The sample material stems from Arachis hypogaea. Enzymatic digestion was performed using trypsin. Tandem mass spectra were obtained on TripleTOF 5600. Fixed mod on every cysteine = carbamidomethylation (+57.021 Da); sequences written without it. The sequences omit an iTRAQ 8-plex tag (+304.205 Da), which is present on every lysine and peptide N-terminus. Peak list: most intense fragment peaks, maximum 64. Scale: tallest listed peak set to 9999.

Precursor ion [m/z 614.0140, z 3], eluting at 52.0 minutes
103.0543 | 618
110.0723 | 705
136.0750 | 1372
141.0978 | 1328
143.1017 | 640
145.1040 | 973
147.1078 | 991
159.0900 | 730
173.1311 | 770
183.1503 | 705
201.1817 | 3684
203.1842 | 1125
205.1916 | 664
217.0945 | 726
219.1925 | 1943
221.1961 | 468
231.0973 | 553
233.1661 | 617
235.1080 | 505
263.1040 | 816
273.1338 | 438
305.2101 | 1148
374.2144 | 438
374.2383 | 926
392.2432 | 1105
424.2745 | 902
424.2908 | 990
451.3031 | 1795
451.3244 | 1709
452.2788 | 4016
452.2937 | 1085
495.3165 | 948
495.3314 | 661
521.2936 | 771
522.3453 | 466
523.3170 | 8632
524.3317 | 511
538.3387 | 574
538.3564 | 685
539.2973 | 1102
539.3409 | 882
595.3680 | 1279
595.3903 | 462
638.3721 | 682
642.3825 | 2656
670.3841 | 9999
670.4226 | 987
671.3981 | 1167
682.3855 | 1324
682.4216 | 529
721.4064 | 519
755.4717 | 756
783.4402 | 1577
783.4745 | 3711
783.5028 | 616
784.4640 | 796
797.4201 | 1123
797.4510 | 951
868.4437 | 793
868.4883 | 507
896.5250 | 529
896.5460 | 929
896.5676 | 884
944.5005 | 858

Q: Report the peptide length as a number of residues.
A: 11 residues.

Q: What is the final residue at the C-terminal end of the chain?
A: K (lysine).

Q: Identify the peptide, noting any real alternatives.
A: FAFILFDSGSK [near certain]

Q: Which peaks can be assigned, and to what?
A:
451.32	y1
538.36	y2
595.37	y3
797.42	y5
944.50	y6
452.28	b1
523.32	b2
670.38	b3
783.47	b4
896.55	b5
424.29	a1
495.32	a2
642.38	a3
755.47	a4
235.11	internal-FD-CO
263.10	internal-FD
305.21	tag ion

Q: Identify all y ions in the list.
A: y1, y2, y3, y5 and y6.